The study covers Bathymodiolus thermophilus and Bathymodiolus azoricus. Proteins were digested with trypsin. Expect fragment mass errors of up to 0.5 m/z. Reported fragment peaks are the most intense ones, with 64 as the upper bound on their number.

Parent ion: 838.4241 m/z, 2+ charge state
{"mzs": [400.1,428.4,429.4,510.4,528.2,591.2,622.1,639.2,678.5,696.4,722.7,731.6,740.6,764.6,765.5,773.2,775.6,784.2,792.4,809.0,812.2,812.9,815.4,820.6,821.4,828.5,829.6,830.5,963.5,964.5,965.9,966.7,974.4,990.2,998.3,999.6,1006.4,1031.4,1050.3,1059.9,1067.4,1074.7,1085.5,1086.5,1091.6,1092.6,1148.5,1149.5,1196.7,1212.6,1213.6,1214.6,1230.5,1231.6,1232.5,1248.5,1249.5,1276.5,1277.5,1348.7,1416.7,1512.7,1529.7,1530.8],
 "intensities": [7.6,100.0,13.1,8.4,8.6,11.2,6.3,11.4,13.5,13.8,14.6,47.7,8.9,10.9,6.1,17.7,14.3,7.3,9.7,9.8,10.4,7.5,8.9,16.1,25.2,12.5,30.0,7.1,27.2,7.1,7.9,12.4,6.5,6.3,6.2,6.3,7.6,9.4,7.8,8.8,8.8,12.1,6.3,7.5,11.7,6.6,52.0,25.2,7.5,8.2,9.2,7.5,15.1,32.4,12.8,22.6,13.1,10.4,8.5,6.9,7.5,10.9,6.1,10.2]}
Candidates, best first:
1. TINAQGQGNNSYPALK, near certain, 99%
PTMs: none | Calculated mass: 1674.8325 Da | Intensity explained: 63% | Neutral mass: 1674.834 Da
Labelled peaks: 400.1 -> b4 | 428.4 -> y4 | 429.4 -> y4 13C | 510.4 -> b5-H2O | 528.2 -> b5 | 591.2 -> y5 | 639.2 -> y12++ | 678.5 -> y6 | 696.4 -> b7-NH3 | 731.6 -> y14++ | 792.4 -> y7 | 829.6 -> prec-H2O++ | 963.5 -> y9 | 964.5 -> y9 13C | 998.3 -> b10 | 1067.4 -> b11-H2O | 1085.5 -> b11 | 1091.6 -> y10 | 1092.6 -> y10 13C | 1148.5 -> y11 | 1149.5 -> y11 13C | 1230.5 -> b12-H2O | 1231.6 -> b12-NH3 | 1232.5 -> b12-NH3 13C | 1248.5 -> b12 | 1249.5 -> b12 13C | 1276.5 -> y12 | 1277.5 -> y12 13C | 1416.7 -> b14 | 1512.7 -> b15-NH3 | 1529.7 -> b15